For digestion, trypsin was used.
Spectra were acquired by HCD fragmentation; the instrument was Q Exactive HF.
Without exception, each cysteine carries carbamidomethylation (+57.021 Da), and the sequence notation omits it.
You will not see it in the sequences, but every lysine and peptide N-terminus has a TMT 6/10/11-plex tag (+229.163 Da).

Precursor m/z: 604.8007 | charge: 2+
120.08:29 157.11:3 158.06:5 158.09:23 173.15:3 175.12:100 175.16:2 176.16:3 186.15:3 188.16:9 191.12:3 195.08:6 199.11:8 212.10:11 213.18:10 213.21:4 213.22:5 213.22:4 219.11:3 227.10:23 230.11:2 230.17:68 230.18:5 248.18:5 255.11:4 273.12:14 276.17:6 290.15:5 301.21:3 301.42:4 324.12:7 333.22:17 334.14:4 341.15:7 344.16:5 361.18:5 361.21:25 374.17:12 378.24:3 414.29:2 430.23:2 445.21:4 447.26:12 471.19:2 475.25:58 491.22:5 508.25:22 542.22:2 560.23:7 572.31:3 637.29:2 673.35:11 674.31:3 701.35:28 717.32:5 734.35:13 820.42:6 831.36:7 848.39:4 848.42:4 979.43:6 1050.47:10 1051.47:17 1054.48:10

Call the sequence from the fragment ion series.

Given a precursor m/z of 604.8007 and a charge of 2+, the neutral mass equals 1207.587 Da.

Stepping through the y ions from the C-terminus, beginning from water plus a proton (19.018):
y1 175.12: +156.10 = R
y2 290.15: +115.03 = D
y3 361.18: +71.03 = A
y4 508.25: +147.07 = F
y5 637.29: +129.04 = E
y6 734.35: +97.06 = P
y7 848.39: +114.04 = N
From the last y ion to the intact peptide (MH+): 360.20 = M with the terminal +229.16

Reading the b ions from the N-terminus, with a proton (1.007) as the start:
b1 361.21: +360.20 = M with the terminal +229.16
b2 475.25: +114.04 = N
b3 572.31: +97.06 = P
b4 701.35: +129.04 = E
b5 848.42: +147.07 = F
Beyond the last b ion, up to the whole peptide (MH+, less water): 342.16 = perhaps R + W (order unknown)

MNPEFADR, calculated mass 1207.586 Da, is the peptide that was matched.

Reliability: almost certain, 99%
Ion assignments:
120.08: immonium F
157.11: y1-H2O
158.09: y1-NH3
175.12: y1
191.12: internal-FA-CO
199.11: internal-PE-CO
212.10: internal-NP
219.11: internal-FA
227.10: internal-PE
230.17: cleaved tag
273.12: y2-NH3
290.15: y2
333.22: a1
334.14: internal-FAD
341.15: internal-NPE
344.16: y3-NH3
361.18: y3
361.21: b1
374.17: internal-PEF
445.21: internal-PEFA
447.26: a2
475.25: b2
491.22: y4-NH3
508.25: y4
560.23: internal-PEFAD
572.31: b3
637.29: y5
673.35: a4
701.35: b4
717.32: y6-NH3
734.35: y6
820.42: a5
831.36: y7-NH3
848.39: y7
848.42: b5